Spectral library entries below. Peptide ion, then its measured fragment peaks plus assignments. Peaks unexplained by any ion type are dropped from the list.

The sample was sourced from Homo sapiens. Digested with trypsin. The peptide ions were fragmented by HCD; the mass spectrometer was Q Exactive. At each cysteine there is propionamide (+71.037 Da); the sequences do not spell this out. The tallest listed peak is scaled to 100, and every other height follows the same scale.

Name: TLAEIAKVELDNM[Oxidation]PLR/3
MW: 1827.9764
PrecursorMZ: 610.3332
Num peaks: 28
175.119 5 y(1)+
187.144 100 a(2)+
215.139 31 b(2)+
286.177 5 b(3)+
314.171 12 LAE internal
385.208 6 AEIA internal
385.256 10 y(3)+
412.291 3 IAKV internal
415.220 2 b(4)+
582.337 5 y(5)-CH4SO+
615.831 6 y(10)++
646.335 6 y(5)+
651.348 9 y(11)++
697.361 4 y(6)-CH4SO+
707.890 9 y(12)++
740.414 3 y(13)-CH4SO++
761.363 5 y(6)+
772.417 3 y(13)++
775.930 12 y(14)-CH4SO++
807.930 16 y(14)++
810.449 4 y(7)-CH4SO+
874.442 6 y(7)+
939.491 8 y(8)-CH4SO+
1003.493 8 y(8)+
1038.560 8 y(9)-CH4SO+
1102.556 9 y(9)+
1166.652 2 y(10)-CH4SO+
1230.646 3 y(10)+
ID confidence: 99%

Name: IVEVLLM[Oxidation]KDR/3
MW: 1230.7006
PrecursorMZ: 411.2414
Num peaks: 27
175.119 31 y(1)+
185.165 100 a(2)+
213.160 24 b(2)+
290.147 8 y(2)+
307.685 6 y(5)-CH4SO++
324.192 9 b(3)-H2O+
328.187 15 VEV internal
339.684 10 y(5)++
342.203 12 b(3)+
364.226 10 y(6)-CH4SO++
396.226 23 y(6)++
413.763 7 y(7)-CH4SO++
418.241 16 y(3)+
445.761 29 y(7)++
478.283 19 y(8)-CH4SO++
501.277 52 y(8)-H2O++
510.283 24 y(8)++
527.817 13 y(9)-CH4SO++
559.816 22 y(9)++
565.277 24 y(4)+
614.363 34 y(5)-CH4SO+
678.361 31 y(5)+
727.446 28 y(6)-CH4SO+
791.445 32 y(6)+
826.516 8 y(7)-CH4SO+
890.512 13 y(7)+
1019.557 3 y(8)+
ID confidence: 99%

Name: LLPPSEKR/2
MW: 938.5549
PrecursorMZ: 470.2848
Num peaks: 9
175.119 11 y(1)+
199.181 20 a(2)+
227.176 10 b(2)+
303.215 6 y(2)+
308.674 14 y(5)++
357.201 100 y(6)++
519.289 3 y(4)+
616.342 26 y(5)+
713.394 37 y(6)+
ID confidence: 98%

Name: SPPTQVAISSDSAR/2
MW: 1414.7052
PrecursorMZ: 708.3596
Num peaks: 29
157.097 94 a(2)+
171.113 2 VA internal
175.120 8 y(1)+
185.092 50 b(2)+
264.134 9 b(3)-H2O+
282.146 7 b(3)+
309.157 8 PTQ-H2O internal
327.167 9 PTQ internal
333.188 14 y(3)+
365.184 3 b(4)-H2O+
383.192 4 b(4)+
426.235 3 PTQV internal
493.239 5 b(5)-H2O+
511.252 5 b(5)+
535.247 4 y(5)+
582.326 5 a(6)+
607.313 4 y(12)-H2O++
610.319 12 b(6)+
616.319 10 y(12)++
622.280 32 y(6)+
664.844 75 y(13)++
681.359 4 b(7)+
699.356 12 precursor-H2O++
735.363 22 y(7)+
806.400 69 y(8)+
905.469 44 y(9)+
1033.528 17 y(10)+
1134.571 23 y(11)+
1231.628 100 y(12)+
ID confidence: 99%

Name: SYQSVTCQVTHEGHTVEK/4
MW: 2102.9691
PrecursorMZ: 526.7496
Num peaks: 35
129.103 19 y(1)-H2O+
130.086 4 y(1)-NH3+
136.076 45 immonium Y
147.113 6 y(1)+
159.113 21 SV-CO internal
173.129 3 VT-CO internal
187.108 5 SV internal
201.124 3 VT internal
223.108 100 a(2)+
239.115 3 TH internal
248.107 3 TC-CO internal
251.103 16 b(2)+
258.145 8 y(2)-H2O+
276.102 6 TC internal
276.156 9 y(2)+
303.113 3 CQ internal
375.225 3 y(3)+
379.162 3 b(3)+
468.731 7 y(8)++
476.272 4 y(4)+
480.232 3 y(12)+++
513.913 7 y(13)+++
519.255 14 y(9)++
568.790 8 y(10)++
623.815 4 y(11)-H2O++
624.307 9 y(11)-NH3++
632.823 6 y(11)++
670.354 6 y(6)+
719.841 18 y(12)++
761.362 5 y(13)-H2O++
770.364 23 y(13)++
770.866 25 y(13)++ isotope
799.394 7 y(7)+
936.454 5 y(8)+
1037.501 5 y(9)+
ID confidence: 99%

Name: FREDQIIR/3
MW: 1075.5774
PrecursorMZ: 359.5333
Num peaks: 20
120.081 69 immonium F
158.093 9 y(1)-NH3+
175.119 84 y(1)+
271.176 12 y(2)-NH3+
274.627 10 b(4)++
287.150 21 b(2)-NH3+
288.203 100 y(2)+
304.177 11 b(2)+
329.651 4 b(5)-H2O++
401.178 12 RED internal
401.287 38 y(3)+
405.225 5 a(3)+
433.221 9 b(3)+
456.749 17 y(7)-NH3++
465.263 5 y(7)++
512.320 25 y(4)-NH3+
530.237 4 b(4)-H2O+
548.247 35 b(4)+
658.296 8 b(5)-H2O+
676.305 25 b(5)+
ID confidence: 99%